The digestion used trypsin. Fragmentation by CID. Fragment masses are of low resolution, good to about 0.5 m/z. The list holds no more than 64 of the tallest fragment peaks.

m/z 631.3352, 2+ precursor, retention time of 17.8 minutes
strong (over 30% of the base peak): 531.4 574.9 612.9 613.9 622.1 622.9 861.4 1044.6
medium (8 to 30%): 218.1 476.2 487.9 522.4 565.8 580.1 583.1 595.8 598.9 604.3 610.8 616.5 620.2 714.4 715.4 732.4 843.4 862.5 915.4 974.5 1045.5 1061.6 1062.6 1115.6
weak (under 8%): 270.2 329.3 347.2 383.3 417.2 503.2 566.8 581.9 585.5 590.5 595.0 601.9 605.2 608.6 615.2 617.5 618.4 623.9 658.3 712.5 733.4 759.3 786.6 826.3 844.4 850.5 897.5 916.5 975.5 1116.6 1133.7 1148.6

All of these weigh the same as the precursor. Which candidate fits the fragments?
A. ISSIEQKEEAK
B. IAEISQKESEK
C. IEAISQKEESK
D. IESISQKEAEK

ISSIEQKEEAK, labeled A.

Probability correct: 99%
Ions assigned: y2 218.1 | b3-H2O 270.2 | y3-H2O 329.3 | y3 347.2 | b4-H2O 383.3 | y4 476.2 | y8++ 487.9 | y9-H2O++ 522.4 | y9++ 531.4 | y10-H2O++ 565.8 | y10++ 574.9 | y5 604.3 | y5 iso1 605.2 | prec-H2O++ 622.1 | b6 658.3 | y6-H2O 714.4 | y6-NH3 715.4 | y6 732.4 | y6 iso1 733.4 | b7 786.6 | y7-H2O 843.4 | y7 861.4 | y7 iso1 862.5 | b8-H2O 897.5 | b8 915.4 | b8 iso1 916.5 | y8 974.5 | y8 iso1 975.5 | b9 1044.6 | b9 iso1 1045.5 | y9 1061.6 | y9 iso1 1062.6 | b10 1115.6 | b10 iso1 1116.6 | y10 1148.6